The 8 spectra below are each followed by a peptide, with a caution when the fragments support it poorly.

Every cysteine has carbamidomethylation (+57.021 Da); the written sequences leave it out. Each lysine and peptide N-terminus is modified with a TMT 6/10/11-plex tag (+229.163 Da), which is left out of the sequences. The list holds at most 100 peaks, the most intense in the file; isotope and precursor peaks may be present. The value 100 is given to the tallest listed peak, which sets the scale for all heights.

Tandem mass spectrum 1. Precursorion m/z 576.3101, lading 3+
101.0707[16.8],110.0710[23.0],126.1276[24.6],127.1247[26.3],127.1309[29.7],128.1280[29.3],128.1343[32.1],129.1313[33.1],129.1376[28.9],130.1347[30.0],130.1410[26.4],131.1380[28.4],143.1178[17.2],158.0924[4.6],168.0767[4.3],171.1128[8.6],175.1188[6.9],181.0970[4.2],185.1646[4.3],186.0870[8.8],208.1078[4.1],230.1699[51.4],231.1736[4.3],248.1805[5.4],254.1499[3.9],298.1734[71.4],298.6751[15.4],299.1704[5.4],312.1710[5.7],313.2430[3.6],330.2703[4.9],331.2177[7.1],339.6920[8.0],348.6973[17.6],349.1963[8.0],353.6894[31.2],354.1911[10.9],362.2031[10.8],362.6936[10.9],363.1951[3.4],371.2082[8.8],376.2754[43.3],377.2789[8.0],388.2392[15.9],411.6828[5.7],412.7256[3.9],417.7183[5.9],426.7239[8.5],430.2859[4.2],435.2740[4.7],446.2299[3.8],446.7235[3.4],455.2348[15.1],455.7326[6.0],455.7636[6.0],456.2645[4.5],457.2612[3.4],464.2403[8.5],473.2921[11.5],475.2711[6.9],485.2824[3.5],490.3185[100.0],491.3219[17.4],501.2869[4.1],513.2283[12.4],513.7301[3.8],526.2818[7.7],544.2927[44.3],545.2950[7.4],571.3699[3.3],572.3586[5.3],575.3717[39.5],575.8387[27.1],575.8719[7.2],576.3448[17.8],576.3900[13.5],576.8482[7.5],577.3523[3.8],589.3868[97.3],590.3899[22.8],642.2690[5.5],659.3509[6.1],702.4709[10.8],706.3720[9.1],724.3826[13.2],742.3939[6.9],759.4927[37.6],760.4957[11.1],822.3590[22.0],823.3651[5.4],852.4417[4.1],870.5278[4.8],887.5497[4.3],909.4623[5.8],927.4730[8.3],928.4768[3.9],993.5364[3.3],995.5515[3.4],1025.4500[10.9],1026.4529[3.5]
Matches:
- TGSS[Phospho]PTQGIVNK, 95%
Calculated monoisotopic mass: 1725.9068 Da
Intensity explained: 63%
Cleavages seen: 10 of 11
Measured neutral mass: 1725.908 Da
Assigned peaks:
* 101.0707 = immonium Q
* 126.1276 = reporter
* 127.1247 = reporter
* 127.1309 = reporter
* 128.1280 = reporter
* 128.1343 = reporter
* 129.1313 = reporter
* 129.1376 = reporter
* 130.1347 = reporter
* 130.1410 = reporter
* 131.1380 = reporter
* 143.1178 = int(GI-28)
* 158.0924 = int(QG-28)
* 171.1128 = int(GI)
* 186.0870 = int(QG)
* 230.1699 = cleaved tag
* 231.1736 = cleaved tag 13C
* 299.1704 = int(QGI)
* 331.2177 = b1
* 376.2754 = y1
* 377.2789 = y1 13C
* 388.2392 = b2
* 457.2612 = b3-18
* 473.2921 = y2-17
* 475.2711 = b3
* 490.3185 = y2
* 491.3219 = y2 13C
* 544.2927 = b4-98
* 545.2950 = b4-98 13C
* 572.3586 = y3-17
* 589.3868 = y3
* 590.3899 = y3 13C
* 642.2690 = b4
* 702.4709 = y4
* 742.3939 = b6-98
* 759.4927 = y5
* 760.4957 = y5 13C
* 822.3590 = b6-18
* 823.3651 = b6-18 13C
* 870.5278 = y6-17
* 887.5497 = y6
* 927.4730 = b8-98
* 928.4768 = b8-98 13C
* 1025.4500 = b8
* 1026.4529 = b8 13C

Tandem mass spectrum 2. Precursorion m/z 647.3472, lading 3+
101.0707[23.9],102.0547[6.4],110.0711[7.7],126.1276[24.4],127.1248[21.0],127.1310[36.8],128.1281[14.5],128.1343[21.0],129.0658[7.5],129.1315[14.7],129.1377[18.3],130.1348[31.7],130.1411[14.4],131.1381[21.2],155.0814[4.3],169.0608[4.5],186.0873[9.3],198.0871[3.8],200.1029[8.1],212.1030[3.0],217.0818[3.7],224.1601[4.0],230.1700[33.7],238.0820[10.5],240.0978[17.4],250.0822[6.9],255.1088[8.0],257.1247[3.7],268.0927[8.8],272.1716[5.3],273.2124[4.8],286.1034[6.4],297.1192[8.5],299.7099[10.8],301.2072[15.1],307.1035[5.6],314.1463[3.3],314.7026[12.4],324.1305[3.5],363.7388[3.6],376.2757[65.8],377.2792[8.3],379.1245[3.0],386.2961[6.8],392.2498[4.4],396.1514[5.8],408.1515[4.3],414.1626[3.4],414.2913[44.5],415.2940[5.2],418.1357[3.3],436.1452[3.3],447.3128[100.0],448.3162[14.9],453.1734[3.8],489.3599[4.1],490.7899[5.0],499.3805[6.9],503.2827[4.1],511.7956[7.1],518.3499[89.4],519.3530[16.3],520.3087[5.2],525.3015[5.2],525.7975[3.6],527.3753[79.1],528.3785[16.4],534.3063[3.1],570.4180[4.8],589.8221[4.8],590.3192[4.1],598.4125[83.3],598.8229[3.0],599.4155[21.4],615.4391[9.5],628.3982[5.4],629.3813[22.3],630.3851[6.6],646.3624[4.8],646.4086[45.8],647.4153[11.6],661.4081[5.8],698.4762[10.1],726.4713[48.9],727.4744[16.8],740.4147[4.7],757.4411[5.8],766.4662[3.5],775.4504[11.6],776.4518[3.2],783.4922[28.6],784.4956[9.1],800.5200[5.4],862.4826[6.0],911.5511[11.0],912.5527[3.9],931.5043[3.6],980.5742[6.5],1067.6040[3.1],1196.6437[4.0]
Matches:
- ALLAQGQS[Phospho]SEQAAK, 99%
Calculated monoisotopic mass: 1939.0182 Da
Intensity explained: 78%
Cleavages seen: 12 of 13
Measured neutral mass: 1939.020 Da
Assigned peaks:
* 101.0707 = immonium Q
* 102.0547 = immonium E
* 126.1276 = reporter
* 127.1248 = reporter
* 127.1310 = reporter
* 128.1281 = reporter
* 128.1343 = reporter
* 129.1315 = reporter
* 129.1377 = reporter
* 130.1348 = reporter
* 130.1411 = reporter
* 131.1381 = reporter
* 186.0873 = int(QG)
* 200.1029 = int(AQ)
* 217.0818 = int(SE)
* 224.1601 = y2^2
* 230.1700 = cleaved tag
* 257.1247 = int(AQG)
* 273.2124 = a1
* 301.2072 = b1
* 314.1463 = int(QGQ)
* 376.2757 = y1
* 377.2792 = y1 13C
* 386.2961 = a2
* 414.2913 = b2
* 415.2940 = b2 13C
* 447.3128 = y2
* 448.3162 = y2 13C
* 499.3805 = a3
* 518.3499 = y3
* 519.3530 = y3 13C
* 527.3753 = b3
* 528.3785 = b3 13C
* 570.4180 = a4
* 598.4125 = b4
* 599.4155 = b4 13C
* 628.3982 = y4-18
* 629.3813 = y4-17
* 630.3851 = y4-17 13C
* 698.4762 = a5
* 726.4713 = b5
* 727.4744 = b5 13C
* 757.4411 = y5-18
* 766.4662 = b6-17
* 775.4504 = y5
* 776.4518 = y5 13C
* 783.4922 = b6
* 784.4956 = b6 13C
* 862.4826 = y6
* 911.5511 = b7
* 912.5527 = b7 13C
* 931.5043 = y7-98
* 980.5742 = b8-98
* 1067.6040 = b9-98
* 1196.6437 = b10-98

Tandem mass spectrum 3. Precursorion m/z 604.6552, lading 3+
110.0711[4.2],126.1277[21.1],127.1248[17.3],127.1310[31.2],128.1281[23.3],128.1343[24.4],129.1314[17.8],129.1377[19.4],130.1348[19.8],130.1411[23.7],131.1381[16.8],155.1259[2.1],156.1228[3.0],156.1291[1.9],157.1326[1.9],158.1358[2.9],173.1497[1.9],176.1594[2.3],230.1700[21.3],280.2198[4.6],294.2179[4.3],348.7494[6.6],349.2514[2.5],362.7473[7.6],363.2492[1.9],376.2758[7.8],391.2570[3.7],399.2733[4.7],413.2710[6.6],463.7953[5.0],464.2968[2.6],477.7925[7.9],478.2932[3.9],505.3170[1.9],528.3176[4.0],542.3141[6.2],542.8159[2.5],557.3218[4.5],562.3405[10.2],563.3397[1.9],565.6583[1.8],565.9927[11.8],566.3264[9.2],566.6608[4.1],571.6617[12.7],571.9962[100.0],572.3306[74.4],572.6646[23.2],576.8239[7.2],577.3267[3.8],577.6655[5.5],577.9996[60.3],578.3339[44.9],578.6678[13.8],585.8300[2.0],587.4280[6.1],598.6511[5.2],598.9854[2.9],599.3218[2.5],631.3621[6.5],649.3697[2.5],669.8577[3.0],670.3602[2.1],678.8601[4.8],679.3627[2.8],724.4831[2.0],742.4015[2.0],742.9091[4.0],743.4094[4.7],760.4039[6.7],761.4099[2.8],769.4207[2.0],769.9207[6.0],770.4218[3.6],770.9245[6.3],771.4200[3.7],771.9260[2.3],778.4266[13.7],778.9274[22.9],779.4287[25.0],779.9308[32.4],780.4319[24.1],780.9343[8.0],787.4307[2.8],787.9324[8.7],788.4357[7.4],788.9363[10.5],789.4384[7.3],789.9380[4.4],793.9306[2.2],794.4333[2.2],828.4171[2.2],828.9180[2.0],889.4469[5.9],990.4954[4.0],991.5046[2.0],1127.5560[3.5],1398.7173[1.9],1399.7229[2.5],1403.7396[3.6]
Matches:
- KHTEES[Phospho]GEK, 99%
Calculated monoisotopic mass: 1810.9435 Da
Intensity explained: 56%
Cleavages seen: 8 of 8
Measured neutral mass: 1810.944 Da
Assigned peaks:
* 110.0711 = immonium H
* 126.1277 = reporter
* 127.1248 = reporter
* 127.1310 = reporter
* 128.1281 = reporter
* 128.1343 = reporter
* 129.1314 = reporter
* 129.1377 = reporter
* 130.1348 = reporter
* 130.1411 = reporter
* 131.1381 = reporter
* 230.1700 = cleaved tag
* 294.2179 = b1^2
* 362.7473 = b2^2
* 363.2492 = b2^2 13C
* 376.2758 = y1
* 413.2710 = b3^2
* 477.7925 = b4^2
* 478.2932 = b4^2 13C
* 505.3170 = y2
* 542.3141 = b5^2
* 542.8159 = b5^2 13C
* 562.3405 = y3
* 563.3397 = y3 13C
* 571.9962 = precursor-98^3
* 572.3306 = precursor-98^3 13C
* 572.6646 = precursor-98^3 13C2
* 576.8239 = b6-98^2
* 577.3267 = b6-98^2 13C
* 587.4280 = b1
* 598.6511 = precursor-18^3
* 598.9854 = precursor-18^3 13C
* 599.3218 = precursor-18^3 13C2
* 631.3621 = y4-98
* 669.8577 = b8-98^2
* 670.3602 = b8-98^2 13C
* 724.4831 = b2
* 760.4039 = y5-98
* 761.4099 = y5-98 13C
* 889.4469 = y6-98
* 990.4954 = y7-98
* 991.5046 = y7-98 13C
* 1127.5560 = y8-98

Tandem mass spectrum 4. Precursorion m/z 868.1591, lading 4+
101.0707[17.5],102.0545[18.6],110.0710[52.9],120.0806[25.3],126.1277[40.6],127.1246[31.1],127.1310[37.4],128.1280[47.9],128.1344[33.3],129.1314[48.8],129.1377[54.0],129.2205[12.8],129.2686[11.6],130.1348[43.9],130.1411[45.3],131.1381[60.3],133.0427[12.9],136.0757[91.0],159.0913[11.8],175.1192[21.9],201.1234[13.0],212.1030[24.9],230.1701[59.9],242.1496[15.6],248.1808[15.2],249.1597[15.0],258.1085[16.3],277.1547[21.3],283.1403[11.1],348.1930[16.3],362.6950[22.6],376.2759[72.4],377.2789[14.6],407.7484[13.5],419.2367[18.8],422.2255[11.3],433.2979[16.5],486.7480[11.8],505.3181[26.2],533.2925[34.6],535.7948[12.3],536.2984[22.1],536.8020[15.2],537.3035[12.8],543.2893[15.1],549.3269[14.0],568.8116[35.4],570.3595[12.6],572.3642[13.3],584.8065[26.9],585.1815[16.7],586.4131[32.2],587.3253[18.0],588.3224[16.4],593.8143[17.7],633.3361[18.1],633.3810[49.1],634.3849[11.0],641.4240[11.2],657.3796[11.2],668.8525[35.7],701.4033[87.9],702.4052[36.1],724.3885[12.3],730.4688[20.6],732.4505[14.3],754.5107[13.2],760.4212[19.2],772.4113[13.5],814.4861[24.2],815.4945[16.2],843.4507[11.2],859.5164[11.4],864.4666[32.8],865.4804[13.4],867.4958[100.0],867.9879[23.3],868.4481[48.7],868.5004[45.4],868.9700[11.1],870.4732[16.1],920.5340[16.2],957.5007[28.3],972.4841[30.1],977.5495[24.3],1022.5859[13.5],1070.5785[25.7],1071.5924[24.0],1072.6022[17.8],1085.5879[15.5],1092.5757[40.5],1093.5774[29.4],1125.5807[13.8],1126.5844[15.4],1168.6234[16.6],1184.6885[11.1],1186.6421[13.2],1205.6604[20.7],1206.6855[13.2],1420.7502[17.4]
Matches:
- TIQEYIDLSSDSEDVS[Phospho]PNCSSTVQEK, 55%
- TIQEYIDLSS[Phospho]DSEDVSPNCSSTVQEK, 15%
- TIQEYIDLSSDS[Phospho]EDVSPNCSSTVQEK, 15%
- TIQEYIDLS[Phospho]SDSEDVSPNCSSTVQEK, 10%
Measured neutral mass: 3468.607 Da
Assigned peaks, assuming the first:
* 101.0707 = immonium Q
* 102.0545 = immonium E
* 126.1277 = reporter
* 127.1246 = reporter
* 127.1310 = reporter
* 128.1280 = reporter
* 128.1344 = reporter
* 129.1314 = reporter
* 129.1377 = reporter
* 130.1348 = reporter
* 130.1411 = reporter
* 131.1381 = reporter
* 133.0427 = immonium C(cam)
* 136.0757 = immonium Y
* 230.1701 = cleaved tag
* 376.2759 = y1
* 377.2789 = y1 13C
* 505.3181 = y2
* 572.3642 = b3
* 633.3810 = y3
* 634.3849 = y3 13C
* 701.4033 = b4
* 702.4052 = b4 13C
* 732.4505 = y4
* 864.4666 = b5
* 920.5340 = y6
* 977.5495 = b6
* 1092.5757 = b7
* 1093.5774 = b7 13C
* 1205.6604 = b8

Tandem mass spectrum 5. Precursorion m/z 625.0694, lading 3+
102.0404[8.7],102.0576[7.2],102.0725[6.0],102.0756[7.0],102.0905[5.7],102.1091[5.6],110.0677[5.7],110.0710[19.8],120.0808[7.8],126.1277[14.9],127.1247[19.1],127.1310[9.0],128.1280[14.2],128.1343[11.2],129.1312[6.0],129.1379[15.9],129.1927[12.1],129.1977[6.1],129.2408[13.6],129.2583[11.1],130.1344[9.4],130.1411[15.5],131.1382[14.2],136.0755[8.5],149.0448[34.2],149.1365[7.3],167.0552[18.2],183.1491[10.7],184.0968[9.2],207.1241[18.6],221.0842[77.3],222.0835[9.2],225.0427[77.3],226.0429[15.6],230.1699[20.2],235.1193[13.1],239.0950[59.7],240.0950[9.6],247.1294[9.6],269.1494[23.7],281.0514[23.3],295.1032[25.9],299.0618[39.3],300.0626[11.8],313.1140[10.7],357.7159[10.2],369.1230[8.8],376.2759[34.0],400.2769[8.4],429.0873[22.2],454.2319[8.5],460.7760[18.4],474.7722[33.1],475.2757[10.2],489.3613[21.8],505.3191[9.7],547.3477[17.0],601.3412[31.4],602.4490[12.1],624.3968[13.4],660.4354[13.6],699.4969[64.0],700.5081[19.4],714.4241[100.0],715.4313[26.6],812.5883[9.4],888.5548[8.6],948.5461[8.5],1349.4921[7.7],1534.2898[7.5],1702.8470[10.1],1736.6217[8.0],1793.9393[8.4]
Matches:
- EELLPHLLPLLK, 99%
Calculated monoisotopic mass: 1872.1854 Da
Intensity explained: 39%
Cleavages seen: 8 of 11
Measured neutral mass: 1872.186 Da
Assigned peaks:
* 110.0710 = immonium H
* 126.1277 = reporter
* 127.1247 = reporter
* 127.1310 = reporter
* 128.1280 = reporter
* 128.1343 = reporter
* 129.1312 = reporter
* 129.1379 = reporter
* 130.1344 = reporter
* 130.1411 = reporter
* 131.1382 = reporter
* 230.1699 = cleaved tag
* 376.2759 = y1
* 474.7722 = b6^2
* 475.2757 = b6^2 13C
* 489.3613 = y2
* 601.3412 = b3
* 602.4490 = y3
* 699.4969 = y4
* 714.4241 = b4
* 715.4313 = b4 13C
* 812.5883 = y5
* 948.5461 = b6

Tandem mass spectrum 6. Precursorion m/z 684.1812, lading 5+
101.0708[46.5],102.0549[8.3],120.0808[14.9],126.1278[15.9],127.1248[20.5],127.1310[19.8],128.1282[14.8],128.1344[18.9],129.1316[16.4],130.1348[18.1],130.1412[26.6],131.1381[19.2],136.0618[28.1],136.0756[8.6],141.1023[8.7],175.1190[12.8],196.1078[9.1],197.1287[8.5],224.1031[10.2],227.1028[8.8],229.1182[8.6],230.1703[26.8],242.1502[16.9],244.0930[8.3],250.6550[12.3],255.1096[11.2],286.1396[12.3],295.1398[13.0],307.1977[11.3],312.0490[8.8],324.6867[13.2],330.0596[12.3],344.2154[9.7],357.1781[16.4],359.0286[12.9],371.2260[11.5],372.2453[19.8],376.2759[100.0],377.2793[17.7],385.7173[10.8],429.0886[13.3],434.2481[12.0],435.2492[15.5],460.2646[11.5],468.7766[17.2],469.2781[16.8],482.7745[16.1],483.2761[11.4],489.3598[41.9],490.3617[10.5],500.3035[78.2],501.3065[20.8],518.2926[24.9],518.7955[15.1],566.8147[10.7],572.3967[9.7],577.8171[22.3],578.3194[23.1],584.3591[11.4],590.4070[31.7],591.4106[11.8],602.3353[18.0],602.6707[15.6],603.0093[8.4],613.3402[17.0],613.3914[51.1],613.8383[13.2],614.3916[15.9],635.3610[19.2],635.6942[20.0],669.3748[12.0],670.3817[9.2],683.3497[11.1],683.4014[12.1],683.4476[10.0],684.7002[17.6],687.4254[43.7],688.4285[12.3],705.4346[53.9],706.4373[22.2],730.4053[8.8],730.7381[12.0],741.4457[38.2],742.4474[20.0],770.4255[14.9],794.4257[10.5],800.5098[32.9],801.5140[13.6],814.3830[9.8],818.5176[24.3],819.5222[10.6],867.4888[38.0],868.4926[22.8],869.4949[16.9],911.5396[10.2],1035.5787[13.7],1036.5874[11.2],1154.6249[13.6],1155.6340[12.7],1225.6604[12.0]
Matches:
- AAQLQGS[Phospho]PAPEKGEVLGDALQLDTLK, 99%
Calculated monoisotopic mass: 3415.8572 Da
Intensity explained: 62%
Cleavages seen: 9 of 25
Measured neutral mass: 3415.870 Da
Assigned peaks:
* 101.0708 = immonium Q
* 102.0549 = immonium E
* 126.1278 = reporter
* 127.1248 = reporter
* 127.1310 = reporter
* 128.1282 = reporter
* 128.1344 = reporter
* 129.1316 = reporter
* 130.1348 = reporter
* 130.1412 = reporter
* 131.1381 = reporter
* 227.1028 = int(PE)
* 229.1182 = int(EV)
* 230.1703 = cleaved tag
* 242.1502 = int(QL)
* 244.0930 = int(GDA)
* 286.1396 = int(GEV)
* 344.2154 = y4-18^2
* 357.1781 = int(QLD)
* 372.2453 = b2
* 376.2759 = y1
* 377.2793 = y1 13C
* 489.3598 = y2
* 490.3617 = y2 13C
* 500.3035 = b3
* 501.3065 = b3 13C
* 572.3967 = y3-18
* 584.3591 = int(PEK)
* 590.4070 = y3
* 591.4106 = y3 13C
* 613.3914 = b4
* 614.3916 = b4 13C
* 687.4254 = y4-18
* 688.4285 = y4-18 13C
* 705.4346 = y4
* 706.4373 = y4 13C
* 741.4457 = b5
* 742.4474 = b5 13C
* 770.4255 = int(PEKGE)
* 800.5098 = y5-18
* 801.5140 = y5-18 13C
* 818.5176 = y5
* 819.5222 = y5 13C
* 867.4888 = b7-98
* 868.4926 = b7-98 13C
* 869.4949 = int(PEKGEV)
* 1035.5787 = b9-98
* 1036.5874 = b9-98 13C

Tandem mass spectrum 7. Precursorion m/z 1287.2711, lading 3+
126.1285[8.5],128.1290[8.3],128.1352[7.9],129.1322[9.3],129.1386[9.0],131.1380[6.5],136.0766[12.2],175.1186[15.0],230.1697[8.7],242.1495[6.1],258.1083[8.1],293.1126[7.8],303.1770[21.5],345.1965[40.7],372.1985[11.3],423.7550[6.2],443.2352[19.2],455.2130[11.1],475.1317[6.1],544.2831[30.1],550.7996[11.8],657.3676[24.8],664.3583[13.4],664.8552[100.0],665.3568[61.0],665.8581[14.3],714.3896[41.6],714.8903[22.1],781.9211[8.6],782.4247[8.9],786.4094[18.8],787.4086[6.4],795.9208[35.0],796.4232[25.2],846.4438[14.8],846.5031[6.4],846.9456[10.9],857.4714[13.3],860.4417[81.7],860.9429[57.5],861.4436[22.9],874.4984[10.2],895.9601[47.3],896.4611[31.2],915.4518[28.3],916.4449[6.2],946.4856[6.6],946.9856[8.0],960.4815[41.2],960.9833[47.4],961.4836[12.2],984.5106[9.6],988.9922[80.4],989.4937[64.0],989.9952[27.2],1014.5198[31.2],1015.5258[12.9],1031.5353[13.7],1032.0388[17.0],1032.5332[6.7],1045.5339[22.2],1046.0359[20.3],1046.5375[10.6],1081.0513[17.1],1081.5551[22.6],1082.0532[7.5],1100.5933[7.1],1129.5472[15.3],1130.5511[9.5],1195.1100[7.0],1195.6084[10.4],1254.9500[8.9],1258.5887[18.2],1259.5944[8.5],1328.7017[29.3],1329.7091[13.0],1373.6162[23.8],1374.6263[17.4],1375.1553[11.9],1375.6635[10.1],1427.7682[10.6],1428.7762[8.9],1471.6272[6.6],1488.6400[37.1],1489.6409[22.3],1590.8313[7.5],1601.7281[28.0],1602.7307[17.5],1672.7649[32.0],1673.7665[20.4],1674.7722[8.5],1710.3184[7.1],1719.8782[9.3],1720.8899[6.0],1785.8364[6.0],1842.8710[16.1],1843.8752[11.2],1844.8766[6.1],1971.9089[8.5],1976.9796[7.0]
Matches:
- DYRPIPELDVYEAEGLALDDEDVEELTAS[Phospho]QR, 99%
Calculated monoisotopic mass: 3858.7927 Da
Intensity explained: 92%
Cleavages seen: 16 of 30
Measured neutral mass: 3858.791 Da
Assigned peaks:
* 126.1285 = reporter
* 128.1290 = reporter
* 128.1352 = reporter
* 129.1322 = reporter
* 129.1386 = reporter
* 131.1380 = reporter
* 136.0766 = immonium Y
* 175.1186 = y1
* 230.1697 = cleaved tag
* 242.1495 = int(GLA)
* 258.1083 = int(AEG)
* 293.1126 = int(YE)
* 303.1770 = y2
* 345.1965 = b1
* 372.1985 = y3-98
* 443.2352 = y4-98
* 455.2130 = int(PELD)
* 475.1317 = int(DDED)
* 544.2831 = y5-98
* 550.7996 = b7^2
* 657.3676 = y6-98
* 664.3583 = b3
* 664.8552 = b9^2
* 665.3568 = b9^2 13C
* 665.8581 = b9^2 13C2
* 714.3896 = b10^2
* 714.8903 = b10^2 13C
* 786.4094 = y7-98
* 787.4086 = y7-98 13C
* 795.9208 = b11^2
* 796.4232 = b11^2 13C
* 846.5031 = a5
* 857.4714 = b5-17
* 860.4417 = b12^2
* 860.9429 = b12^2 13C
* 861.4436 = b12^2 13C2
* 874.4984 = b5
* 895.9601 = b13^2
* 896.4611 = b13^2 13C
* 915.4518 = y8-98
* 960.4815 = b14^2
* 960.9833 = b14^2 13C
* 961.4836 = b14^2 13C2
* 988.9922 = b15^2
* 989.4937 = b15^2 13C
* 989.9952 = b15^2 13C2
* 1014.5198 = y9-98
* 1015.5258 = y9-98 13C
* 1045.5339 = b16^2
* 1046.0359 = b16^2 13C
* 1046.5375 = b16^2 13C2
* 1081.0513 = b17^2
* 1081.5551 = b17^2 13C
* 1082.0532 = b17^2 13C2
* 1100.5933 = b7
* 1129.5472 = y10-98
* 1130.5511 = y10-98 13C
* 1195.1100 = b19^2
* 1195.6084 = b19^2 13C
* 1258.5887 = y11-98
* 1259.5944 = y11-98 13C
* 1328.7017 = b9
* 1329.7091 = b9 13C
* 1373.6162 = y12-98
* 1374.6263 = y12-98 13C
* 1427.7682 = b10
* 1428.7762 = b10 13C
* 1488.6400 = y13-98
* 1489.6409 = y13-98 13C
* 1590.8313 = b11
* 1601.7281 = y14-98
* 1602.7307 = y14-98 13C
* 1672.7649 = y15-98
* 1673.7665 = y15-98 13C
* 1674.7722 = y15-98 13C2
* 1719.8782 = b12
* 1720.8899 = b12 13C
* 1785.8364 = y16-98
* 1842.8710 = y17-98
* 1843.8752 = y17-98 13C
* 1844.8766 = y17-98 13C2
* 1971.9089 = y18-98
* 1976.9796 = b15

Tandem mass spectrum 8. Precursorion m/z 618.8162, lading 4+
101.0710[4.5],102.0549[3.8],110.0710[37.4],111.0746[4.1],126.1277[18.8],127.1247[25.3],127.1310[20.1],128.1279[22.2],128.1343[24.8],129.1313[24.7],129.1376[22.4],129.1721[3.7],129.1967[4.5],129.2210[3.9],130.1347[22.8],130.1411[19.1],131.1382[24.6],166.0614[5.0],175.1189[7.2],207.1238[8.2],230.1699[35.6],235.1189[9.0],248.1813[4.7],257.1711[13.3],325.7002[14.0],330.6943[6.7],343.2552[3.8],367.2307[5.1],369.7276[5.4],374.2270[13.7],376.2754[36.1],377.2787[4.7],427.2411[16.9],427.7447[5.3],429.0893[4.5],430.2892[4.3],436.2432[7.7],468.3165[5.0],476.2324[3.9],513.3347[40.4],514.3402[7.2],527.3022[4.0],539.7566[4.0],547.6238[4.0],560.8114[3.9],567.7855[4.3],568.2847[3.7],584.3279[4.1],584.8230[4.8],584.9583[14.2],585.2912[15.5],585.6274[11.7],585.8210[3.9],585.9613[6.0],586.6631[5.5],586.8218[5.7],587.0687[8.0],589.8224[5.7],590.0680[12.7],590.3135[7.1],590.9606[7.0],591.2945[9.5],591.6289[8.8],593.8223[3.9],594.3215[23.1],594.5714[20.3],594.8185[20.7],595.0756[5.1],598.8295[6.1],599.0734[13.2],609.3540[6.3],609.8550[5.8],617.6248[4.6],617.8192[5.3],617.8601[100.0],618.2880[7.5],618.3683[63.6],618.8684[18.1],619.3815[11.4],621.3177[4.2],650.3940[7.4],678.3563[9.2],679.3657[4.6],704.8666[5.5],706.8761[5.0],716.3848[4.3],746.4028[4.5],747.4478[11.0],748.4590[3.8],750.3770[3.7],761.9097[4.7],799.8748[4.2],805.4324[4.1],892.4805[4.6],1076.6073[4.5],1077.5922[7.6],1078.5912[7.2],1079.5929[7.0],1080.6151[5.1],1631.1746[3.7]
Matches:
- VRPSS[Phospho]DLSNSTGQSPHHK, 95%
- VRPS[Phospho]SDLSNSTGQSPHHK, 5%
Calculated monoisotopic mass: 2471.2324 Da
Intensity explained: 53%
Cleavages seen: 7 of 17
Measured neutral mass: 2471.236 Da
Assigned peaks, assuming the first:
* 101.0710 = immonium Q
* 110.0710 = immonium H
* 111.0746 = immonium H 13C
* 126.1277 = reporter
* 127.1247 = reporter
* 127.1310 = reporter
* 128.1279 = reporter
* 128.1343 = reporter
* 129.1313 = reporter
* 129.1376 = reporter
* 130.1347 = reporter
* 130.1411 = reporter
* 131.1382 = reporter
* 207.1238 = int(PH-28)
* 230.1699 = cleaved tag
* 235.1189 = int(PH)
* 257.1711 = y2^2
* 325.7002 = y3^2
* 369.7276 = b5-98^2
* 374.2270 = y4^2
* 376.2754 = y1
* 377.2787 = y1 13C
* 427.2411 = b6-98^2
* 427.7447 = b6-98^2 13C
* 468.3165 = b2-17
* 476.2324 = b6^2
* 513.3347 = y2
* 514.3402 = y2 13C
* 527.3022 = b8-98^2
* 560.8114 = y8^2
* 594.3215 = precursor-98^4
* 594.5714 = precursor-98^4 13C
* 594.8185 = precursor-98^4 13C2
* 650.3940 = y3
* 678.3563 = b11-98^2
* 704.8666 = y11^2
* 706.8761 = b12-98^2
* 747.4478 = y4

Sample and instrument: Sampled organism(s): Rattus norvegicus. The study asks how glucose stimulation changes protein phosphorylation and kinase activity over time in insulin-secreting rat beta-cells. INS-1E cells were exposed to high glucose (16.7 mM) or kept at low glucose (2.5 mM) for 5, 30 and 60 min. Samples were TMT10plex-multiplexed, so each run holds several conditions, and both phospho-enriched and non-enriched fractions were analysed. The proteins were cleaved with trypsin. Acquired on LTQ Orbitrap Elite.